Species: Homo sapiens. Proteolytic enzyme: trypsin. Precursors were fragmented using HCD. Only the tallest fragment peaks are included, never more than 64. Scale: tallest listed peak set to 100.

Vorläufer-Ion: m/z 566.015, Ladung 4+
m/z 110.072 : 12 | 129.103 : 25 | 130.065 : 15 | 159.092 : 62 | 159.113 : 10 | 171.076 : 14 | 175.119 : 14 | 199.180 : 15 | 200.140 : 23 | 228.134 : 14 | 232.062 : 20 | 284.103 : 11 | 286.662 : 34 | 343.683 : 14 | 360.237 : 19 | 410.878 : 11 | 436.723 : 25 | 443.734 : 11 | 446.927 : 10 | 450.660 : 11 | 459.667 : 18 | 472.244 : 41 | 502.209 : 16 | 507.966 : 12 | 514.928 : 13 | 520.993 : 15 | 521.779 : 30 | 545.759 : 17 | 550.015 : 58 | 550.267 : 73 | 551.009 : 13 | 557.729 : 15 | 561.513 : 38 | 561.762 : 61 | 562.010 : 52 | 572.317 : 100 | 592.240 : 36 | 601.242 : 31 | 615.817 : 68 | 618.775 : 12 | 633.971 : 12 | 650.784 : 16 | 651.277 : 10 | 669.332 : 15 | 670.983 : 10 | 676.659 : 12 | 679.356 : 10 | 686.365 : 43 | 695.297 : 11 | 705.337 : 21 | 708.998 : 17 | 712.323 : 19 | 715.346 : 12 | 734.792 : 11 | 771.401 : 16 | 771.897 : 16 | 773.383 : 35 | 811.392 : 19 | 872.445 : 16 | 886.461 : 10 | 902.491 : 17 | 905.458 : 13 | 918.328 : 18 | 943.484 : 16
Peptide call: M[Oxidation]SQSHEDSLTSVAWNPDGKR
How sure: almost certain, 99%
Modifications: oxidation on M1 | Monoisotopic mass: 2260.0179 Da | Bond coverage: 12 of 19 | Taxon: Homo sapiens | Neutral mass: 2260.031 Da
Fragment matches: 110.072 is imm(H) | 159.092 is y(4)^3 | 171.076 is b(2)-CH4SO | 175.119 is y(1) | 286.662 is y(5)^2 | 343.683 is y(6)^2 | 360.237 is y(3) | 410.878 is y(11)^3 | 436.723 is y(7)^2 | 450.660 is b(8)-H2O^2 | 459.667 is b(8)^2 | 472.244 is y(8)^2 | 521.779 is y(9)^2 | 550.015 is prec-CH4SO^4 | 550.267 is prec-CH4SO^4 iso1 | 557.729 is b(10)-H2O^2 | 561.513 is prec-H2O^4 | 561.762 is prec-NH3^4 | 562.010 is prec-NH3^4 iso1 | 572.317 is y(5) | 601.242 is b(11)-H2O^2 | 615.817 is y(11)^2 | 650.784 is b(12)-H2O^2 | 651.277 is b(12)-NH3^2 | 669.332 is y(6)-NH3 | 686.365 is y(6) | 695.297 is b(13)^2 | 705.337 is y(19)^3 | 773.383 is y(14)^2 | 872.445 is y(7) | 918.328 is b(8) | 943.484 is y(8)